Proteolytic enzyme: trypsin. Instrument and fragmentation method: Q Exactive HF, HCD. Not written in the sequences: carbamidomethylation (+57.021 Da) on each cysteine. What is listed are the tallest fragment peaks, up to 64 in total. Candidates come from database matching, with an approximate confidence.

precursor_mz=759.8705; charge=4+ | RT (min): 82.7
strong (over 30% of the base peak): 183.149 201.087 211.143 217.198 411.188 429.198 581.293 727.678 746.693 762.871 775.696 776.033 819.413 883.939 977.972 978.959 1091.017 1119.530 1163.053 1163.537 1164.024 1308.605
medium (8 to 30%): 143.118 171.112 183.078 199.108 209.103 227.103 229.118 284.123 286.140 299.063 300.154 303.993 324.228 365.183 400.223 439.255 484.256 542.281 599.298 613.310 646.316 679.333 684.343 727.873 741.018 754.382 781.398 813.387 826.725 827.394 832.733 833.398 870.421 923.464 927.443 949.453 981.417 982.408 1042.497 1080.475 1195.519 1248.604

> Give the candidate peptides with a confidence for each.
1. EALDLGISGPEGMEISRPEELEAEATHR [confident]

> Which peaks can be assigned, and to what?
143.118	internal LG-CO
171.112	internal LG
183.078	b2-H2O+
199.108	internal PE-CO
201.087	b2+
227.103	internal PE
229.118	internal LD
284.123	internal GPE
286.140	internal DLG
300.154	internal ALD
411.188	b4-H2O+
429.198	b4+
484.256	y4+
542.281	b5+
581.293	b6-H2O+
599.298	b6+
613.310	y5+
684.343	y6+
727.678	y19+++
746.693	y20+++
762.871	y13++
775.696	y21+++
776.033	y21+++ isotope
781.398	b8-H2O+
813.387	y7+
819.413	y14++
883.939	y15++
949.453	y16++
977.972	y17++
1042.497	y18++
1091.017	y19++
1119.530	y20++
1163.053	y21++

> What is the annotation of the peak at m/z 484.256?
The ion observed at m/z 484.256 is y4+. It represents the last 4 residues (ATHR), charge 1+.

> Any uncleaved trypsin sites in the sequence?
Zero missed sites.

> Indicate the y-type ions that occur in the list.
y4, y5, y6, y7, y13, y14, y15, y16, y17, y18, y19, y20 and y21.